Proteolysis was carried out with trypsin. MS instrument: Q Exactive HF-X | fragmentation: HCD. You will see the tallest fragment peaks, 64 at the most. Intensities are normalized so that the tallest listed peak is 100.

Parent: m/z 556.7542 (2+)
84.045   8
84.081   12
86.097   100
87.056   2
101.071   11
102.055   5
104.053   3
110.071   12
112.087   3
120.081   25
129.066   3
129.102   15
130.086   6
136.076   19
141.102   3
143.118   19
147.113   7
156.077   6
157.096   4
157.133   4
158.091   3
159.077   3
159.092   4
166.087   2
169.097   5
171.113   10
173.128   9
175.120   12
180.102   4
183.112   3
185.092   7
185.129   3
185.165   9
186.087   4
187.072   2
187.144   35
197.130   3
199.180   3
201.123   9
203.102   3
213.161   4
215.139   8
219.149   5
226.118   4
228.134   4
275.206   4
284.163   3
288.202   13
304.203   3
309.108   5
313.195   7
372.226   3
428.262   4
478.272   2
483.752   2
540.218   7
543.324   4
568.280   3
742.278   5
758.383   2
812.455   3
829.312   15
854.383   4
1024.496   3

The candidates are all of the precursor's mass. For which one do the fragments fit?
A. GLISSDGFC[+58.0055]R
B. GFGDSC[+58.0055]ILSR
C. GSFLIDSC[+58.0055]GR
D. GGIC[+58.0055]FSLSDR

Answer: A
Matches among the b and y ions: 5 for A, 1 for B, 1 for C and 2 for D.

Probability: 0.98
Annotated peaks:
m/z 86.097: imm L/I
m/z 120.081: imm F
m/z 143.118: a2
m/z 829.312: y7
m/z 175.120: y1
m/z 171.113: b2
m/z 540.218: y4
m/z 742.278: y6
m/z 112.087: imm R-NH3
m/z 158.091: y1-NH3